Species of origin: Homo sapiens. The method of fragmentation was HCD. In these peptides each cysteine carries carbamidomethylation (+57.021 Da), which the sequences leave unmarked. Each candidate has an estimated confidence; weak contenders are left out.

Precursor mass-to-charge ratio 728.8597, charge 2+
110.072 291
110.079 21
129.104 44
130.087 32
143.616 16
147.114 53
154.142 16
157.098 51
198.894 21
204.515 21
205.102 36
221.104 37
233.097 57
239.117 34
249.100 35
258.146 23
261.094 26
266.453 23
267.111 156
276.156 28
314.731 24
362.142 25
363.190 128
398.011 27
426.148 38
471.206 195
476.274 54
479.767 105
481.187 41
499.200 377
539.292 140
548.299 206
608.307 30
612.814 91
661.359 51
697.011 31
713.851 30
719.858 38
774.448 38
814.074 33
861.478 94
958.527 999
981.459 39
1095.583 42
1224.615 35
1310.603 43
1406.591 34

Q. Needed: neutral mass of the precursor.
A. In daltons, 1455.705, from (m/z − 1.00728) × 2.

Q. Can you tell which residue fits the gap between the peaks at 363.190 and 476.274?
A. A difference of 113.084 is observed; it matches leucine or isoleucine (L/I), residue mass 113.084.

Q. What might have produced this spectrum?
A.
1) TMEHPSLGQLSEK (99%)

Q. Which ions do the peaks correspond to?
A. imm H = 110.07; y1-H2O = 129.10; y1-NH3 = 130.09; y1 = 147.11; a2 = 205.10; b2 = 233.10; internal EH-CO = 239.12; internal EH-H2O = 249.10; y2-H2O = 258.15; internal ME = 261.09; internal EH = 267.11; y2 = 276.16; b3 = 362.14; y3 = 363.19; a4 = 471.21; y4 = 476.27; y9++ = 479.77; b4-H2O = 481.19; b4 = 499.20; y10-H2O++ = 539.29; y10++ = 548.30; y11++ = 612.81; y6 = 661.36; parent-H2O++ = 719.86; y7 = 774.45; y8 = 861.48; y9 = 958.53; b9 = 981.46; y10 = 1095.58; y11 = 1224.62; b12 = 1310.60

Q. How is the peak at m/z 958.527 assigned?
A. That's y9 at m/z 958.527, in other words the last 9 residues (PSLGQLSEK), charge 1+.

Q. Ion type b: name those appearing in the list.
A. b2, b3, b4, b9 and b12.

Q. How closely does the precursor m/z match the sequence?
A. The theoretical m/z is 728.8587, which gives an error of +1.4 ppm.